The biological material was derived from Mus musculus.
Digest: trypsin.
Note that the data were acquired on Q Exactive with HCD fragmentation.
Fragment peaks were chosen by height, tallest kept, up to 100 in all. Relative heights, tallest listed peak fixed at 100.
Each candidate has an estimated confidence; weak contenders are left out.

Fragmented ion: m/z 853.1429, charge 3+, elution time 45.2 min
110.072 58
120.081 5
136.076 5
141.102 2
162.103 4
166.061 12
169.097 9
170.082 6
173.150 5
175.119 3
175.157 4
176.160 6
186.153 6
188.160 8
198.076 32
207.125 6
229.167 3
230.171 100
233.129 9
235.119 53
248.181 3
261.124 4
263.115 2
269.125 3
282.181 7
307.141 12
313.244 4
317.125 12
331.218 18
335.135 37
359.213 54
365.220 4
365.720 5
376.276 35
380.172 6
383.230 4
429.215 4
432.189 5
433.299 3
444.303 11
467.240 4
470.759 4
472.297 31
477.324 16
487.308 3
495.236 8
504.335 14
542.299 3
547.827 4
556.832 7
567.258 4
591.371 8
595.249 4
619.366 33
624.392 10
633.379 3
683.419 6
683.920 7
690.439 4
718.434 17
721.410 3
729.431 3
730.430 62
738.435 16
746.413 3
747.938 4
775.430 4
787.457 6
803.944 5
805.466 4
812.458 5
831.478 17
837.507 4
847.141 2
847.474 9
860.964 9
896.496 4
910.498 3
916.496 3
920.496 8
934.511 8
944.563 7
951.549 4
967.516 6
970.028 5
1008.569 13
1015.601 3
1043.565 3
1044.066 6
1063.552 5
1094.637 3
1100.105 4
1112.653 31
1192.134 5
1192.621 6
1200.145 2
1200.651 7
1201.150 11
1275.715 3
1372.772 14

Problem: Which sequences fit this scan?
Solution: [TMT6plex]-EIFVSEEEK[TMT6plex]GNVNFTK[TMT6plex] - very strong

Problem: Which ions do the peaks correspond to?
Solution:
ion	m/z
immonium F	120.081
tag ion	230.171
a1	331.218
b1	359.213
y1	376.276
a2	444.303
b2	472.297
y2	477.324
a3	591.371
b3	619.366
y3	624.392
y8^2+	683.419
y8^2+ 13C	683.920
a4	690.439
b4	718.434
y4-NH3	721.410
y4	738.435
y9^2+	747.938
b9^2+	775.430
b5-H2O	787.457
b10^2+	803.944
b5	805.466
y10^2+	812.458
y5	837.507
precursor-H2O^3+	847.141
precursor-NH3^3+	847.474
b11^2+	860.964
b12^2+	910.498
b6-H2O	916.496
y12^2+	920.496
b6	934.511
y6	951.549
b13^2+	967.516
y13^2+	970.028
y7	1008.569
y14^2+	1043.565
y14^2+ 13C	1044.066
b7	1063.552
y15^2+	1100.105

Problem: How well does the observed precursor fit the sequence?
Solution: The mass error is +1.0 ppm, as the calculated m/z is 853.1421.

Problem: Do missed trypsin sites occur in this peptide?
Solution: 1; cleavage was missed after K9.